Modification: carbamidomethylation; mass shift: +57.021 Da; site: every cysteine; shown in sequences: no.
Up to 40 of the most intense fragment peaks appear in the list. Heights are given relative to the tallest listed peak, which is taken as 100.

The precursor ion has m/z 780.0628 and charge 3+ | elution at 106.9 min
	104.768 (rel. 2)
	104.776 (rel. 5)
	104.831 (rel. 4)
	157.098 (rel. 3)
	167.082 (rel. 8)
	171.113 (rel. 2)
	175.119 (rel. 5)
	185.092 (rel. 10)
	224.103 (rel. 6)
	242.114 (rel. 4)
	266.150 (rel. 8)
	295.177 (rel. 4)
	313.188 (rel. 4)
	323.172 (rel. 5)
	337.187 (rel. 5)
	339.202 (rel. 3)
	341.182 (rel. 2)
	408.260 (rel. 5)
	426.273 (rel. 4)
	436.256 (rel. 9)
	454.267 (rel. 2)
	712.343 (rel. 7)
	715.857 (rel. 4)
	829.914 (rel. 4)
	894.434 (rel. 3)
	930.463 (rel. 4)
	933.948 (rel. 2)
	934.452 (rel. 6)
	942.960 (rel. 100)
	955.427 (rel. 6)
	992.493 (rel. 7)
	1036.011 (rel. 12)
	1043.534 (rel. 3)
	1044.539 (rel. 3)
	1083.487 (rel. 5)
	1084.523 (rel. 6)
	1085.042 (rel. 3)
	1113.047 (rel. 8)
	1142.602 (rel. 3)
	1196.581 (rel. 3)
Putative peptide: LGPSVPEIDLVLQNESTYWR + a sodium ion in place of a proton (+21.982 Da) (site open) (90%)
Fragment annotation:
int. PS-CO	157.098
int. PS-H2O	167.082
b(2)	171.113
y(1)	175.119
int. PS	185.092
int. GPS-H2O	224.103
int. GPS	242.114
b(4)-H2O	337.187
int. GPSV	341.182
a(5)	426.273
b(5)-H2O	436.256
b(5)	454.267
y(5)	712.343
y(13)^2	829.914
y(14)^2	894.434
b(9)	930.463
y(15)-H2O^2	933.948
y(15)-NH3^2	934.452
y(15)^2	942.960
y(7)	955.427
y(16)^2	992.493
y(17)^2	1036.011
b(10)	1043.534
b(10)+i	1044.539
y(8)	1083.487
y(19)^2	1113.047
b(11)	1142.602
y(9)	1196.581

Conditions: The sample originates from Rosa x damascena. Proteomic profiling of exosomes derived from Rosa damascena stem cells. Exosome proteins were separated by SDS-PAGE and the gel was cut into molecular-weight fractions that were digested and analysed by LC-MS/MS. Sample conditions: material: stem cell-derived exosome; extract: SDS-PAGE in-gel tryptic digest. The digesting enzyme was trypsin. Mass spectrometer: Q Exactive.